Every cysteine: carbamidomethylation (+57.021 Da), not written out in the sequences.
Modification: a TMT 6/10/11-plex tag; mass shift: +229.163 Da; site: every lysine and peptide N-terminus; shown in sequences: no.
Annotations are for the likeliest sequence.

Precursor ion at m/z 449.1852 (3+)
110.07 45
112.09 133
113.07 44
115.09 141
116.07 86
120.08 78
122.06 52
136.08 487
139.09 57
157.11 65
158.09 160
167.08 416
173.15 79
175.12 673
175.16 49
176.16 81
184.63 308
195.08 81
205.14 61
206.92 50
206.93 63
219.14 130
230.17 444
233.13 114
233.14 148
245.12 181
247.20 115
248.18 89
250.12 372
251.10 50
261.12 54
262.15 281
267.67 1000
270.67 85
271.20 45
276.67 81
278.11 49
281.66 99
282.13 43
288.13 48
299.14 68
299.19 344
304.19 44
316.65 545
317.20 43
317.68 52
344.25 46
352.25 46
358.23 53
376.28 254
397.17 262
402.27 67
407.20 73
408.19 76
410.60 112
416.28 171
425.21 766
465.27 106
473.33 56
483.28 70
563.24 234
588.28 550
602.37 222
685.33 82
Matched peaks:
mz,ion
175.12,y1 +R
262.15,y2 +S
425.21,y3 +Y
588.28,y4 +Y
685.33,y5 +P
397.17,b1 +S(ph)
157.11,y1-H2O
158.09,y1-NH3
245.12,y2-NH3
407.20,y3-H2O
408.19,y3-NH3
563.24,b3-H3PO4
112.09,imm(R-NH3)
136.08,imm(Y)
230.17,intact tag
Best hit: S(ph)PS(ph)PYYSR
ID confidence: 0.99
Mods: phosphorylation on S1 and phosphorylation on S3
Mass error: -1.3 ppm
Backbone bonds with an ion: 6 of 7
Neutral mass: 1344.534 Da

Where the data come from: The biological material was derived from Homo sapiens. Instrument used: Q Exactive.